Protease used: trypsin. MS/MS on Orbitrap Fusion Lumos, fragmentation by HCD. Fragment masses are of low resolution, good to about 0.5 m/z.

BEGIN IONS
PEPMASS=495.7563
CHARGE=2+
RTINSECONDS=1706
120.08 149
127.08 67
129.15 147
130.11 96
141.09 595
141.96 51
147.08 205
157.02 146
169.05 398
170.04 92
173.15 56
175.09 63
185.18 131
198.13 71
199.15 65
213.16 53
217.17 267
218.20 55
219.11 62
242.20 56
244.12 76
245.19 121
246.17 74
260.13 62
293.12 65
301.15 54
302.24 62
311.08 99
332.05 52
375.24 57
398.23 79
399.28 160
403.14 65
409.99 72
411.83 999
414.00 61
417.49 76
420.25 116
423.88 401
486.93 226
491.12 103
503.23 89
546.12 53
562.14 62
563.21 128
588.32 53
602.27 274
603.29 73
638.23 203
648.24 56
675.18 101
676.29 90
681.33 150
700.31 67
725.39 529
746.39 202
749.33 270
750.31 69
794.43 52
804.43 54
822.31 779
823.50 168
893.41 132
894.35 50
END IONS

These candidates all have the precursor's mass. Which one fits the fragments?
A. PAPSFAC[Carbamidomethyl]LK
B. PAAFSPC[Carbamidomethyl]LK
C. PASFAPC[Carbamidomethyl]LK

Result: A, PAPSFAC[Carbamidomethyl]LK. Matches among the b and y ions: 11 for A, 8 for B and 9 for C.

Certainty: secure
Fragment assignments:
y1: 147.08
y2: 260.13
y3: 420.25
y4: 491.12
y5: 638.23
y6: 725.39
y7: 822.31
y7^2: 411.83
y8: 893.41
b2: 169.05
y1-18: 129.15
y2-18: 242.20
y7-18: 804.43
a2: 141.09
precursor-18^2: 486.93
imm F: 120.08
y7+i: 823.50
y8+i: 894.35